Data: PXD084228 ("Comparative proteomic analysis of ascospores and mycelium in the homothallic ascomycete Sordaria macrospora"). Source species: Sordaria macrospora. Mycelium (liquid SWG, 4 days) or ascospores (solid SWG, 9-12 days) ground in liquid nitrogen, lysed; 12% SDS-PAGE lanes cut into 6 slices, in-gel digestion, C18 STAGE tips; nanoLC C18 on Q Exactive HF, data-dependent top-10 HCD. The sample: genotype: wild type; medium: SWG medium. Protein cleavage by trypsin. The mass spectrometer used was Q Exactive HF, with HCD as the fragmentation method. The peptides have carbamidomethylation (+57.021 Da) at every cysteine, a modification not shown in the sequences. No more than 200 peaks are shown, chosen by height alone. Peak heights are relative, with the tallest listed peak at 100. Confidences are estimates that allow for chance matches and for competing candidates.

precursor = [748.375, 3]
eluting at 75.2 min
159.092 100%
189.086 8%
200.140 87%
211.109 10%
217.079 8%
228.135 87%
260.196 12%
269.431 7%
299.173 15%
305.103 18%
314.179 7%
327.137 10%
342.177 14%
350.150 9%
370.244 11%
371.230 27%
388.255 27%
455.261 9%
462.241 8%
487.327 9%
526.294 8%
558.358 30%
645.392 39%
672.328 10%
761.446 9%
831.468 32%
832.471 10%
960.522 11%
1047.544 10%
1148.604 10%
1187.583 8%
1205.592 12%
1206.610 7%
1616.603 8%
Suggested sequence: NLNLAYYWGTSEWSAVQIK (prob. 0.99)
PTMs: none | Chemical formula: C105H151N25O30 | Cleavages seen: 14 of 18 | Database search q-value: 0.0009 | Protein: NADP-dependent oxidoreductase domain-containing protein (SMACR_00541, A0A8S8ZX50) | Taxon: Sordaria macrospora | Observed mass: 2242.103 Da
Explained peaks:
260.196: y(2)
388.255: y(3)
487.327: y(4)
558.358: y(5)
645.392: y(6)
831.468: y(7)
960.522: y(8)
1047.544: y(9)
1148.604: y(10)
1205.592: y(11)
228.135: b(2)
342.177: b(3)
455.261: b(4)
526.294: b(5)
370.244: y(3)-H2O
371.230: y(3)-NH3
1187.583: y(11)-H2O
211.109: b(2)-NH3
672.328: b(6)-NH3
200.140: a(2)
314.179: a(3)
189.086: int(TS)
299.173: int(NLA)
350.150: int(YW)
159.092: immonium W
832.471: y(7) isotope